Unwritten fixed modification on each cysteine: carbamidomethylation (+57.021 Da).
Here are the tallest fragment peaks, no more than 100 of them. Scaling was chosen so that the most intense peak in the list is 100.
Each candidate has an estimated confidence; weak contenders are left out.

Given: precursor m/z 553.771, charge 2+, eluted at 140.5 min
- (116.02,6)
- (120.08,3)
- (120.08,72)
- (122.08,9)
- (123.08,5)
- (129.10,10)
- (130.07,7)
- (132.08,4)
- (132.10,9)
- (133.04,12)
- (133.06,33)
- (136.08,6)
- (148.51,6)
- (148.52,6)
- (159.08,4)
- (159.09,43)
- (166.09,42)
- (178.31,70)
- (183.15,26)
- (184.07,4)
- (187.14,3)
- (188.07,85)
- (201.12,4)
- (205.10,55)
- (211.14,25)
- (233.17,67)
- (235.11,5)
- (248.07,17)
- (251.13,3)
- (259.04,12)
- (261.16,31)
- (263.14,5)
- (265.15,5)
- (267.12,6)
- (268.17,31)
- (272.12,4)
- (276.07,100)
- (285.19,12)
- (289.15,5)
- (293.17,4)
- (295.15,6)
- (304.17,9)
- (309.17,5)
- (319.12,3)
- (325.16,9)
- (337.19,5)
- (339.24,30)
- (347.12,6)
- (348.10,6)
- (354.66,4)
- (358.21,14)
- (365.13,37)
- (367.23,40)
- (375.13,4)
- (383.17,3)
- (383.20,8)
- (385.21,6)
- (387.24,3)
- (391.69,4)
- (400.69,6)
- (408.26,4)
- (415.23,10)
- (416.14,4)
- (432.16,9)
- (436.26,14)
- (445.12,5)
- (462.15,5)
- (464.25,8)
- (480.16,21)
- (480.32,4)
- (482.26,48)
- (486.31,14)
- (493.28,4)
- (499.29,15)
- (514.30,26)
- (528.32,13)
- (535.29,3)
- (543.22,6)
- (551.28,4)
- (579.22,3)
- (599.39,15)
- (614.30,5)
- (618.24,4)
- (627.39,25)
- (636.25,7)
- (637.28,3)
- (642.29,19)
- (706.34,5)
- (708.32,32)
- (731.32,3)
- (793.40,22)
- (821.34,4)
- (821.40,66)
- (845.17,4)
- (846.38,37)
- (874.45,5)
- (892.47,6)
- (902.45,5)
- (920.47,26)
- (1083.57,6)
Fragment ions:
immonium F: 120.08
immonium C(cam): 133.04
immonium W: 159.09
y1+: 205.10
a2+: 233.17
b2+: 261.16
PLG internal: 268.17
GVD internal: 272.12
y2-H2O+: 347.12
b3+: 358.21
y2+: 365.13
PLGV internal: 367.23
VDC internal: 375.13
LGVD internal: 385.21
GVDC internal: 432.16
y3-H2O+: 462.15
y3+: 480.16
PLGVD internal: 482.26
b5+: 528.32
y4+: 579.22
a6+: 599.39
y5-H2O+: 618.24
b6+: 627.39
y5+: 636.25
PLGVDC internal: 642.29
y6-H2O+: 731.32
y7+: 846.38
a8+: 874.45
b8+: 902.45
Sequence: FLPLGVDCW (99%)
Mods: only the fixed ones
Elemental formula: C53H75N11O13S
Calculated mass: 1105.5267 Da
Intensity explained: 41%
Bond coverage: 7 of 8
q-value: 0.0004
Source protein: Phosphatidylcholine-sterol acyltransferase (LCAT, P04180)
Location: 91-99
Organism: Homo sapiens
Termini: one end was not made by the enzyme

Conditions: The sample material stems from Homo sapiens. Recorded for this sample: method: Orbitrap Fusion Lumos, chymotrypsin digest, EThcD. Proteins were subjected to digestion with chymotrypsin. Fragmentation used: HCD.